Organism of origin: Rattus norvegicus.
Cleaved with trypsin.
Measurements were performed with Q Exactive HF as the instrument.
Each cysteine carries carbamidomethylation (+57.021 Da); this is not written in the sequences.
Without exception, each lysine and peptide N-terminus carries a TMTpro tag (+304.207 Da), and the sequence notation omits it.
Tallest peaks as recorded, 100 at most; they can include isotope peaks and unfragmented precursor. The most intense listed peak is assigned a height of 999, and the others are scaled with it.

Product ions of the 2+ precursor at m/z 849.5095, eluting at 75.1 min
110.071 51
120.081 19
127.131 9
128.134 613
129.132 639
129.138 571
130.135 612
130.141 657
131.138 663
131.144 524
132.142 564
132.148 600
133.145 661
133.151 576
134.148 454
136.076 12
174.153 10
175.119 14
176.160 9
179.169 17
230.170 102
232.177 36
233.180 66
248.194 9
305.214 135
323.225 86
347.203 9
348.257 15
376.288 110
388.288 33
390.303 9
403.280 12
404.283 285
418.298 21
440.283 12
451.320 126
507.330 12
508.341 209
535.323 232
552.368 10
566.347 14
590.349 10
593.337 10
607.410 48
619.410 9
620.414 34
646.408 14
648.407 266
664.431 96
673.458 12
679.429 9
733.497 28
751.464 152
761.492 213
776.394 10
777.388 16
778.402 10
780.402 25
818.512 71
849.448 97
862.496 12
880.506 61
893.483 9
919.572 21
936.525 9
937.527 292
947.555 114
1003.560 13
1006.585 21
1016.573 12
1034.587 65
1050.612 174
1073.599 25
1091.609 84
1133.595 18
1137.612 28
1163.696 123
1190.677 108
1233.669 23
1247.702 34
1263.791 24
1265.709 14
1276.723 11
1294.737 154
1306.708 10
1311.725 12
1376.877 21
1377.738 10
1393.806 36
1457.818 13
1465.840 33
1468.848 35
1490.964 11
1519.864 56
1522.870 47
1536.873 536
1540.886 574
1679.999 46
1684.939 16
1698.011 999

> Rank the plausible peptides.
VMLLGESGVGK (0.99)

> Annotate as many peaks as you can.
m/z 127.131: reporter
m/z 128.134: reporter
m/z 129.132: reporter
m/z 129.138: reporter
m/z 130.135: reporter
m/z 130.141: reporter
m/z 131.138: reporter
m/z 131.144: reporter
m/z 132.142: reporter
m/z 132.148: reporter
m/z 133.145: reporter
m/z 133.151: reporter
m/z 134.148: reporter
m/z 305.214: cleaved tag
m/z 376.288: a1
m/z 404.283: b1
m/z 451.320: y1
m/z 507.330: a2
m/z 508.341: y2
m/z 535.323: b2
m/z 607.410: y3
m/z 620.414: a3
m/z 648.407: b3
m/z 664.431: y4
m/z 733.497: a4
m/z 751.464: y5
m/z 761.492: b4
m/z 818.512: b5
m/z 862.496: y6-H2O
m/z 880.506: y6
m/z 937.527: y7
m/z 947.555: b6
m/z 1016.573: b7-H2O
m/z 1034.587: b7
m/z 1050.612: y8
m/z 1073.599: b8-H2O
m/z 1091.609: b8
m/z 1163.696: y9
m/z 1190.677: b9
m/z 1247.702: b10
m/z 1276.723: y10-H2O
m/z 1294.737: y10
m/z 1698.011: precursor

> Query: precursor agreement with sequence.
From the calculated m/z, 849.5094, an error of +0.1 ppm follows.